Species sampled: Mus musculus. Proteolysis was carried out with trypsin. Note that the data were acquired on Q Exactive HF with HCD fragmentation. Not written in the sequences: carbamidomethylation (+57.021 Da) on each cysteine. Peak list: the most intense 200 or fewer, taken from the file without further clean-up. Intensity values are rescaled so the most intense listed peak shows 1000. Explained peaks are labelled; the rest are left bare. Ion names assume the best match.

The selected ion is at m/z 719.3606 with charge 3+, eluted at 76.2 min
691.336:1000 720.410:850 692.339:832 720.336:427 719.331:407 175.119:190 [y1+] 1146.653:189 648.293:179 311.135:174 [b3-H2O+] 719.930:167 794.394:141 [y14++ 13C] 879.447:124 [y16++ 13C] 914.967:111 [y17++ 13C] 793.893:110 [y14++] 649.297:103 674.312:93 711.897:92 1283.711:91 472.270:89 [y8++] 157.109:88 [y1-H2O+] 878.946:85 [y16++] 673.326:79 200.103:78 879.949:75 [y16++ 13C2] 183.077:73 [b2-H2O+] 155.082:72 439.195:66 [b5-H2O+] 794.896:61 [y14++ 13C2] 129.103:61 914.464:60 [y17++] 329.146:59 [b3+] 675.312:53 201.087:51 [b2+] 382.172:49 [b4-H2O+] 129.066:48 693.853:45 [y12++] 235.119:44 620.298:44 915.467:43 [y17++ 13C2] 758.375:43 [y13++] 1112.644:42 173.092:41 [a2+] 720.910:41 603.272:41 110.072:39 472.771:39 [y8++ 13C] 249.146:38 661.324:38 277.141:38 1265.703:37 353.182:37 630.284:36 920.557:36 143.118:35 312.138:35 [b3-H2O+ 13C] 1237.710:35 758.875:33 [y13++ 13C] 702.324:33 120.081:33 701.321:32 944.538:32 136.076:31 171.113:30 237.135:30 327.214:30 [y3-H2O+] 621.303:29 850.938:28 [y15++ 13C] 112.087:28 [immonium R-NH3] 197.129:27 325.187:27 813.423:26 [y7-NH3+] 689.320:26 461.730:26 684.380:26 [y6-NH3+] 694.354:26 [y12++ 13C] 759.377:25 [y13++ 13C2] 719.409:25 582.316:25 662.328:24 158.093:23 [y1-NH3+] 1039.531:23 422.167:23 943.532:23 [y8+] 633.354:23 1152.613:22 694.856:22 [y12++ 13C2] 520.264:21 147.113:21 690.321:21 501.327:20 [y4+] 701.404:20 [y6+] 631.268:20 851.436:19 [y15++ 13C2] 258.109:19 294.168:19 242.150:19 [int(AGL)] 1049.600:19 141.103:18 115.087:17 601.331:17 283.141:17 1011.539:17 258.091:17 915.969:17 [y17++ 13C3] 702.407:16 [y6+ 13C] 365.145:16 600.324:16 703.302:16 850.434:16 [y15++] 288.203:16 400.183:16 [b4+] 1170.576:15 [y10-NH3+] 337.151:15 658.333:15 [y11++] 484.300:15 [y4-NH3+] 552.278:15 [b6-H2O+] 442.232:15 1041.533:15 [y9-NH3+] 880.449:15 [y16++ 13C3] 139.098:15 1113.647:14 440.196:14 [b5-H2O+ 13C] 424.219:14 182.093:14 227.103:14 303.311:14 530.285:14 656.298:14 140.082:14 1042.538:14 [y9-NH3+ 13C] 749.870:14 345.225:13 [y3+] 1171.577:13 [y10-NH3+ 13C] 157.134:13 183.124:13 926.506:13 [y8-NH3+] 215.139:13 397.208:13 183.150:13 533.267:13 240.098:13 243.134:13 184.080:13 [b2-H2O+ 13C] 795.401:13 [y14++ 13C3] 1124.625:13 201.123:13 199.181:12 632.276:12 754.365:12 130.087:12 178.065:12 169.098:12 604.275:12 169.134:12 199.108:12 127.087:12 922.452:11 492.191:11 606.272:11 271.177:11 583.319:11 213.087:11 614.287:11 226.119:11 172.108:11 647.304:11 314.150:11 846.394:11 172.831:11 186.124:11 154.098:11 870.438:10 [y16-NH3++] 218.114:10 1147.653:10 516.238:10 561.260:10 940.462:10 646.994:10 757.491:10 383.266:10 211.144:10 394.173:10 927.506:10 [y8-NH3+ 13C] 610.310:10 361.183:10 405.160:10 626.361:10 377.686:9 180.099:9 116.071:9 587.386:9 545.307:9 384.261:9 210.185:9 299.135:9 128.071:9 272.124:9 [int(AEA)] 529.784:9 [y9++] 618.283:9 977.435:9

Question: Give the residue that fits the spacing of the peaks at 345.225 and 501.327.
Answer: The peaks are 156.102 apart, matching arginine (R) with residue mass 156.101.

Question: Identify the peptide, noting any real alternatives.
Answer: EAQAGLAEAQEDLEAERVAR (prob. 99%)

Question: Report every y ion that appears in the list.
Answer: y1, y3, y4, y6, y8, y9, y11, y12, y13, y14, y15, y16 and y17.

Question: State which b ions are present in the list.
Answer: b2, b3 and b4.